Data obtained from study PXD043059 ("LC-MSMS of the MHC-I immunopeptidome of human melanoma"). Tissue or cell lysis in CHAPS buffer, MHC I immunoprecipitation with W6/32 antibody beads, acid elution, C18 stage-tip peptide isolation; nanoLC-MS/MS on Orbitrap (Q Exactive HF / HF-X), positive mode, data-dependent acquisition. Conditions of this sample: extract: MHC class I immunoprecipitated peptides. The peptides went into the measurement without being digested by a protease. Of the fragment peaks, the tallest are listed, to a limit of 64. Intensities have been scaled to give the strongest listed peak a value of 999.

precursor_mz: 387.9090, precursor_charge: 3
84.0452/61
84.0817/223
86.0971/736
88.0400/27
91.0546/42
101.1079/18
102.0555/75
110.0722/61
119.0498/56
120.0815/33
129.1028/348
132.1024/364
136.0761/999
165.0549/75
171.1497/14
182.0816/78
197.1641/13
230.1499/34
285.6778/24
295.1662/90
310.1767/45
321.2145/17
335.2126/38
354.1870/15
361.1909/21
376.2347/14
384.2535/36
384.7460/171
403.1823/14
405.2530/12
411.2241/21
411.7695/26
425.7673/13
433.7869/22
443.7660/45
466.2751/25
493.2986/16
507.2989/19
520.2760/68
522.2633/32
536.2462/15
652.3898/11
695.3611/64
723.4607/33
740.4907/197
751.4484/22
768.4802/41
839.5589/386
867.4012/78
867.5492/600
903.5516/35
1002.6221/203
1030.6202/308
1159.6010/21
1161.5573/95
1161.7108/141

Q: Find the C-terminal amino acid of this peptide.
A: Leucine or isoleucine, written L/I.

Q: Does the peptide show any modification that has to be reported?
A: No reportable modification.

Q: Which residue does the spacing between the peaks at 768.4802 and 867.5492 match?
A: Peak-to-peak difference 99.0690; matches valine (V), residue mass 99.0684.

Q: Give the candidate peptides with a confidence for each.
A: RRKEVVVYL
Conf.: confident, 99%

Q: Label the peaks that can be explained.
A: y1 at 132.1024 | y2 at 295.1662 | y4 at 493.2986 | b4^2+ at 285.6778 | b5^2+ at 335.2126 | b6 at 768.4802 | b6^2+ at 384.7460 | b7 at 867.5492 | b8 at 1030.6202 | b5-17 at 652.3898 | b6-17^2+ at 376.2347 | b7-17^2+ at 425.7673 | b8-17^2+ at 507.2989 | a6 at 740.4907 | a7 at 839.5589 | a8 at 1002.6221 | p at 1161.7108 | immonium E-18 at 84.0452 | immonium K-17 at 84.0817 | immonium L/I at 86.0971 | immonium K at 101.1079 | immonium E at 102.0555 | immonium Y at 136.0761

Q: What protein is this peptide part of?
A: Nuclear pore complex protein Nup98-Nup96 (NUP98, P52948), residues 795 to 803.